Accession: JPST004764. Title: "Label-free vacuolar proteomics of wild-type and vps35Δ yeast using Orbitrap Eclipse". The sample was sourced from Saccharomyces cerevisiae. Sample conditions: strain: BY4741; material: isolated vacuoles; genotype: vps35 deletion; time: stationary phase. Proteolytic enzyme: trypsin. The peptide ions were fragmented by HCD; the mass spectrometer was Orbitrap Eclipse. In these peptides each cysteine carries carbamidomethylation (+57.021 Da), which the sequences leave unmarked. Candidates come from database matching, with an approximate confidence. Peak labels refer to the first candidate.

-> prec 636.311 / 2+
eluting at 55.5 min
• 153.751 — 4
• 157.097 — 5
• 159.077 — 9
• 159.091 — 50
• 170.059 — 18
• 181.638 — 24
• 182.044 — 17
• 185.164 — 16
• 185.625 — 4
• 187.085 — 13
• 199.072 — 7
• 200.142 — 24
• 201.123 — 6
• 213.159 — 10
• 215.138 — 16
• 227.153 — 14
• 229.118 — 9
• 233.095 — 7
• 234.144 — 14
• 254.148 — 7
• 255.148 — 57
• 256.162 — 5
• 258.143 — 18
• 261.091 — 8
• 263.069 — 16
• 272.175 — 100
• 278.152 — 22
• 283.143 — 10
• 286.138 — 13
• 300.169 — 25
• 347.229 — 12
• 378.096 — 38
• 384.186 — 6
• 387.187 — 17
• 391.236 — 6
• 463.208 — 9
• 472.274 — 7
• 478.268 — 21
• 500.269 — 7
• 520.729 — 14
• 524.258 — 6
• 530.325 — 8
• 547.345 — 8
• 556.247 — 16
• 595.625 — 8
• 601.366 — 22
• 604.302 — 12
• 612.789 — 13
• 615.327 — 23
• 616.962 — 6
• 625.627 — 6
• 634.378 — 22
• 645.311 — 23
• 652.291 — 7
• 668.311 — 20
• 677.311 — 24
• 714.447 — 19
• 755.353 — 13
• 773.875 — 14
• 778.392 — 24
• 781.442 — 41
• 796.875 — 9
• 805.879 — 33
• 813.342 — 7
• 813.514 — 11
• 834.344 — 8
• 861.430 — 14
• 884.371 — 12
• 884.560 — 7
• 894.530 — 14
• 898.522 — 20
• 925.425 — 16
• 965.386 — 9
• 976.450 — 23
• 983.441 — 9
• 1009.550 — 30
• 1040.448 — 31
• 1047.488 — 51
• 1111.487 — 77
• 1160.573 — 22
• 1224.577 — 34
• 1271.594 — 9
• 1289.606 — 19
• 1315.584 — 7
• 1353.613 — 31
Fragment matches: b2-CH4SO (199.072) | y2 (234.144) | b2 (263.069) | y3 (347.229) | b3 (378.096) | y5 (547.345) | y6 (634.378) | y7 (781.442) | y8 (894.530) | y9 (1009.550)
Best match: DM[Oxidation]DLFSSIISK [probable]
Modified residues: oxidation on M2 | Molecular formula: C55H90N12O20S | Explained intensity: 13% | Bond coverage: 7 of 10 | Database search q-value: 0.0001 | From protein: Chromatin structure-remodeling complex protein RSC58 (RSC58, Q07979) | Order not shown by the fragments: D1-M2, S7-I8, S10-K11